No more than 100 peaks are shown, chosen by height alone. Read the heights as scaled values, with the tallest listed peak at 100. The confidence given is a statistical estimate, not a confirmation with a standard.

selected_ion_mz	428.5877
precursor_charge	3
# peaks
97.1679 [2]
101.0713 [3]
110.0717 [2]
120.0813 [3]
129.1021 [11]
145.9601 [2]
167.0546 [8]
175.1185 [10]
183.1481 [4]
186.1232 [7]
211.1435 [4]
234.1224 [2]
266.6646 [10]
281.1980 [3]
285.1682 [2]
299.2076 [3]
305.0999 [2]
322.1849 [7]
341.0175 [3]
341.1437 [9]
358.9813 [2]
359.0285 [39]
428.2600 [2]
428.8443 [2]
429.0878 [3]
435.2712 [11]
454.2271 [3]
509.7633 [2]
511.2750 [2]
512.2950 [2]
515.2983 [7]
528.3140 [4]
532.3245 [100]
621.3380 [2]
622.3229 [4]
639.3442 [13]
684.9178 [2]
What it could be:
1. GKLPDQIPLFR [high]
Monoisotopic mass: 1282.7398 Da
Intensity explained: 68%
Bonds covered: 7 of 10
Residues whose order the peaks leave open: G1-K2, P4-Q6
Explained peaks: 532.3245 [y4], 639.3442 [b6], 435.2712 [y3], 175.1185 [y1], 266.6646 [y4++], 341.1437 [internal PDQ], 515.2983 [y4-NH3], 322.1849 [y2], 186.1232 [b2], 211.1435 [internal LP], 622.3229 [b6-NH3], 183.1481 [internal LP-CO], 299.2076 [b3], 120.0813 [imm F], 101.0713 [imm Q], 454.2271 [internal LPDQ], 281.1980 [b3-H2O], 621.3380 [b6-H2O]

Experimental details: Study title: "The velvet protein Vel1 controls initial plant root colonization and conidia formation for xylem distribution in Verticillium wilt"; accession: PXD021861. Sampled organism(s): Verticillium dahliae JR2. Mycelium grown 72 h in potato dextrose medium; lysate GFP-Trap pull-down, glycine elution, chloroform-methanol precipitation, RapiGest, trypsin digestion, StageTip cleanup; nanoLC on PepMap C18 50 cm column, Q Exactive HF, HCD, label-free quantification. Protease used: trypsin. The instrument in this experiment was Q Exactive HF. These are deconvoluted peaks, so an ion of higher charge, the precursor included, can appear at its 1+ m/z.